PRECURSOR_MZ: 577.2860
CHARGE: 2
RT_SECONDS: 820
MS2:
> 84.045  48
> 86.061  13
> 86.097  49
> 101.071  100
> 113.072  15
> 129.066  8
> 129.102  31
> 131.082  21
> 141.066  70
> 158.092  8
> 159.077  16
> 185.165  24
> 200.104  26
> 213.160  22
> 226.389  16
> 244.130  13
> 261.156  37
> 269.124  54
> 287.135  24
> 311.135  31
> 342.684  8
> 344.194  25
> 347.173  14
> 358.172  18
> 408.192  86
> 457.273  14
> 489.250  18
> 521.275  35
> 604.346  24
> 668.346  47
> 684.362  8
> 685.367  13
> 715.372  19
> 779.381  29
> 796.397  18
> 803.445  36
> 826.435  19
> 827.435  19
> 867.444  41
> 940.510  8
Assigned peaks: y2 +NK (261.156), y3 +M[Oxidation] (408.192), y4 +I (521.275), y5 +F (668.346), y6 +Q (796.397), y7 +A (867.444), b2 +GT (159.077), b3 +Q (287.135), b4 +A (358.172), y1-H2O (129.102), y2-NH3 (244.130), y3-CH4SO (344.194), y5-CH4SO (604.346), y6-NH3 (779.381), y7-CH4SO (803.445), b2-H2O (141.066), b3-H2O (269.124), a2 (131.082), internal-QA (200.104), internal-AQF (347.173), immonium Q-NH3 (84.045), immonium L/I (86.097), immonium Q (101.071)
Candidate peptides:
1. GTQAQFIM[Oxidation]NK (confidence 0.99)
Modified residues: oxidation on M8
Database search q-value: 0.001
Order not fixed by the main ion series: G1-T2, N9-K10

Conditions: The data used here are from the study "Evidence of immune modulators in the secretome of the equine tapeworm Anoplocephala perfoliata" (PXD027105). Adult equine tapeworms were maintained in vitro and their secretome was fractionated by size exclusion chromatography into extracellular vesicles (EVs) and EV-depleted excretory-secretory products (ESP). Proteomics profiled whole EVs, trypsin-shaved EV surface proteins and EV-depleted ESP to identify putative immune modulators, searched against a new de novo transcriptome. Experimental condition: organism: Anoplocephala perfoliata; material: excretory-secretory products (culture supernatant of adult worms); medium: supplemented DMEM; time: 5 h in vitro maintenance. The proteins were cleaved with trypsin. MS used: Q Exactive HF.